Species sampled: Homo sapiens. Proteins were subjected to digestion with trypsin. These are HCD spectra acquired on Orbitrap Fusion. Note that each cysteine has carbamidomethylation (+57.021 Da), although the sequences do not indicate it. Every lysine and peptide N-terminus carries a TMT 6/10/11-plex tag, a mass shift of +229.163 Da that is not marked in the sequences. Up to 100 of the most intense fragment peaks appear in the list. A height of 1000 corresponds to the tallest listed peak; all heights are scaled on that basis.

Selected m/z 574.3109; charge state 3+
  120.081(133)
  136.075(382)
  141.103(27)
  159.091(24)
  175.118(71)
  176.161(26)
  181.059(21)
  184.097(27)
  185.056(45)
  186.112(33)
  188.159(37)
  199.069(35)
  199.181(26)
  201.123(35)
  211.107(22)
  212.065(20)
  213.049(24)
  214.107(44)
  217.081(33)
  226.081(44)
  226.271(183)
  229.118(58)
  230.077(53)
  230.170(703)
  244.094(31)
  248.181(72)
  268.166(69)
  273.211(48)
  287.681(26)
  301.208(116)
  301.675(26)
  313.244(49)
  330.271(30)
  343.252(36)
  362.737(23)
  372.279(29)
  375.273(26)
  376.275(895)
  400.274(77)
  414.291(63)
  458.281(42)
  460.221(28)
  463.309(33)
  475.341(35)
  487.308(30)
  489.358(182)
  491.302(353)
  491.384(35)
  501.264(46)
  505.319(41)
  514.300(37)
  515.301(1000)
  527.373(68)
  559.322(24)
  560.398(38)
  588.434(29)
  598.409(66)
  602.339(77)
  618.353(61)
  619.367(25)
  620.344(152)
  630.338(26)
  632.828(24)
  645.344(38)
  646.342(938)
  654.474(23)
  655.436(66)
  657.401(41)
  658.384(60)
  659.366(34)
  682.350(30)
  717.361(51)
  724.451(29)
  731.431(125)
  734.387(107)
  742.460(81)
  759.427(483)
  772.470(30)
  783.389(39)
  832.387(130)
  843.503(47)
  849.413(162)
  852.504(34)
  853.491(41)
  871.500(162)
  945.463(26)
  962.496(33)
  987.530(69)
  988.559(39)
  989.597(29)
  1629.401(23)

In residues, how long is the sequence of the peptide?
11 residues in total.

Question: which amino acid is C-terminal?
Lysine, K.

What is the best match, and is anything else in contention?
AVDMLLDNEDK
Confidence in the match: high, 99%

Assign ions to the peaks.
mz,ion
376.275,y1
491.302,y2
620.344,y3
734.387,y4
849.413,y5
962.496,y6
301.208,b1
400.274,b2
515.301,b3
646.342,b4
759.427,b5
987.530,b7
602.339,y3-H2O
717.361,y4-NH3
832.387,y5-NH3
945.463,y6-NH3
273.211,a1
372.279,a2
487.308,a3
731.431,a5
201.123,internal LD-CO
226.081,internal NE-H2O
229.118,internal LD
230.077,internal DN
244.094,internal NE
230.170,cleaved tag